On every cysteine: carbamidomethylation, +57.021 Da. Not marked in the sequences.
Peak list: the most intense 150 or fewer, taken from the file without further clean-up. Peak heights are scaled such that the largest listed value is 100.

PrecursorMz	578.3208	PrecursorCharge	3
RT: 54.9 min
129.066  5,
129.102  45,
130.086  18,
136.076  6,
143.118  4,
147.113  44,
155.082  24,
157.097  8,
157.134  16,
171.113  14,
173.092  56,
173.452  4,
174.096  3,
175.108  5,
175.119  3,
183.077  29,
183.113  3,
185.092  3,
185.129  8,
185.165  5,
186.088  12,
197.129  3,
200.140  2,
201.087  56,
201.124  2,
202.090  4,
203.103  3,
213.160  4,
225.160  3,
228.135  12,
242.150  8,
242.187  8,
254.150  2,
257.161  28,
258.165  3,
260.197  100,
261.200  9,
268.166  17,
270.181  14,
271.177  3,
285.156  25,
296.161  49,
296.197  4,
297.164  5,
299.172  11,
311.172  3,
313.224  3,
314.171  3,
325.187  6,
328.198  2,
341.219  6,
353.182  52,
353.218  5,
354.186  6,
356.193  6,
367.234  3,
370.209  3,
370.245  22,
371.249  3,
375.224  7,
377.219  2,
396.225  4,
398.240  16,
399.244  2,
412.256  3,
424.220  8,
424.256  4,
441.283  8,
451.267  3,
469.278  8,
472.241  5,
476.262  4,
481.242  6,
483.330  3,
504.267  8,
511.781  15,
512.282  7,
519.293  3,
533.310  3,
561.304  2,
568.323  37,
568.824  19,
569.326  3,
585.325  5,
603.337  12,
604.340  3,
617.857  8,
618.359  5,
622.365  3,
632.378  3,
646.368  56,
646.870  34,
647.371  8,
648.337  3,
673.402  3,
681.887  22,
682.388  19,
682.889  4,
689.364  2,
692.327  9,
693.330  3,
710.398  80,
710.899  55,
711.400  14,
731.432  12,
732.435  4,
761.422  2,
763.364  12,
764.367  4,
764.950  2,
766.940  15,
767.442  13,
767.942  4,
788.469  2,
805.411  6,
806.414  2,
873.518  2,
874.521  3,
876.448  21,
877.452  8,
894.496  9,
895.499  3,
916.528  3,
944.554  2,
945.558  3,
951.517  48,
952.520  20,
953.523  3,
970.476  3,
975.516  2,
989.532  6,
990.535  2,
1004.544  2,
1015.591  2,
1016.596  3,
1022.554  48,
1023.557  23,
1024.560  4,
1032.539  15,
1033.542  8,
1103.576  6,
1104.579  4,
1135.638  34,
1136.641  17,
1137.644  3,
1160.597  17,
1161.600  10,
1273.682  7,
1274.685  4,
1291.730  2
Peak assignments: [(147.11, "y1+"), (260.20, "y2+"), (375.22, "y3+"), (504.27, "y4+"), (603.34, "y5+"), (731.43, "y6+"), (894.50, "y7+"), (951.52, "y8+"), (476.26, "y8++"), (1022.55, "y9+"), (511.78, "y9++"), (1135.64, "y10+"), (568.32, "y10++"), (617.86, "y11++"), (1291.73, "y12+"), (646.37, "y12++"), (681.89, "y13++"), (710.40, "y14++"), (766.94, "y15++"), (201.09, "b2+"), (314.17, "b3+"), (129.10, "y1-H2O+"), (130.09, "y1-NH3+"), (242.19, "y2-H2O+"), (585.33, "y5-H2O+"), (1004.54, "y9-H2O+"), (183.08, "b2-H2O+"), (296.16, "b3-H2O+"), (353.18, "b4-H2O+"), (424.22, "b5-H2O+"), (481.24, "b6-H2O+"), (173.09, "a2+"), (129.07, "internal GA"), (143.12, "internal LG-CO"), (157.10, "internal GV"), (157.13, "internal AL-CO"), (171.11, "internal LG"), (185.13, "internal AL"), (185.17, "internal VL-CO"), (186.09, "internal GAG"), (213.16, "internal VL"), (228.14, "internal AGV"), (242.15, "internal ALG"), (270.18, "internal GVL"), (285.16, "internal GAGV"), (299.17, "internal LGAG"), (341.22, "internal AGVL"), (472.24, "internal KVED"), (136.08, "Y immonium"), (174.10, "a2+ iso1"), (202.09, "b2+ iso1"), (261.20, "y2+ iso1"), (297.16, "b3-H2O+ iso1"), (354.19, "b4-H2O+ iso1"), (512.28, "y9++ iso1"), (568.82, "y10++ iso1"), (569.33, "y10++ iso2"), (604.34, "y5+ iso1"), (618.36, "y11++ iso1"), (646.87, "y12++ iso1"), (647.37, "y12++ iso2"), (682.39, "y13++ iso1"), (682.89, "y13++ iso2"), (710.90, "y14++ iso1"), (711.40, "y14++ iso2"), (732.44, "y6+ iso1"), (767.44, "y15++ iso1"), (767.94, "y15++ iso2"), (895.50, "y7+ iso1"), (952.52, "y8+ iso1"), (953.52, "y8+ iso2"), (1023.56, "y9+ iso1"), (1024.56, "y9+ iso2"), (1136.64, "y10+ iso1"), (1137.64, "y10+ iso2")]
Candidate: EALGAGVLAGYKVEDIK [0.99]
PTMs: none; Matched intensity: 76%; Backbone bonds with an ion: 15 of 16; Precursor neutral mass: 1731.941 Da; Residues the ladder does not order: E1-A2
Probable co-eluting peptide: TTTAINLAASLAVAEKR/3 at m/z 577.33, with y1+ 175.12, b2+ 203.10, y6+ 673.40, y8+ 873.52, y9+ 944.55, y10+ 1015.59

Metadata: Species in the dataset: Sulfurospirillum multivorans and Sulfurospirillum cavolei NBRC 109482. Conditions of this sample: material: cells; extract: crude extract, short SDS gel cleanup. The proteins had been digested by trypsin. The peptide ions were fragmented by HCD; the mass spectrometer was Orbitrap Fusion.